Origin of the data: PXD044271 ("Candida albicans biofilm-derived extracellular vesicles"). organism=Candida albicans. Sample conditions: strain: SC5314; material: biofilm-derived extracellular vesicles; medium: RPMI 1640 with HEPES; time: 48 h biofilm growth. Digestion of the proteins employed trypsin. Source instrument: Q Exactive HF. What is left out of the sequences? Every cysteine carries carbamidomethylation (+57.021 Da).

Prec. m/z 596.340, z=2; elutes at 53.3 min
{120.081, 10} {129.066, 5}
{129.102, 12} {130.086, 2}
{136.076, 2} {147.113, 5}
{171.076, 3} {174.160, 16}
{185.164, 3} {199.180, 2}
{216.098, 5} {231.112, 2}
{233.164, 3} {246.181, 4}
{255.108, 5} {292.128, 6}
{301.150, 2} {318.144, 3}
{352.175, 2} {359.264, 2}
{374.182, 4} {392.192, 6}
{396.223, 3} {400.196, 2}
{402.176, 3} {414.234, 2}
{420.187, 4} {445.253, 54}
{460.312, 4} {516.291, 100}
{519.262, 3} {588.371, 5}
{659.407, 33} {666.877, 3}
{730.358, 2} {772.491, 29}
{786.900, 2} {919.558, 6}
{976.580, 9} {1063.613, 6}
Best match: GASGFIAQTLVK
Est. probability: 99%
Modified residues: none | Chemical formula: C54H90N14O16 | Calculated monoisotopic mass: 1190.6659 Da | Matched intensity: 44% | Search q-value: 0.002 | Measured neutral mass: 1190.665 Da | Specificity: one end was not made by the enzyme | Order not shown by the fragments: G1-A2
Explained peaks:
ion	m/z
y1	147.113
y2	246.181
y3	359.264
y4	460.312
y5	588.371
y6	659.407
y7	772.491
y8	919.558
y9	976.580
y10	1063.613
b2	129.066
b3	216.098
b5	420.187
y1-H2O	129.102
y1-NH3	130.086
b4-H2O	255.108
b5-H2O	402.176
a5	392.192
internal-SGF	292.128
internal-AQT	301.150
internal-IAQT	414.234
imm. F	120.081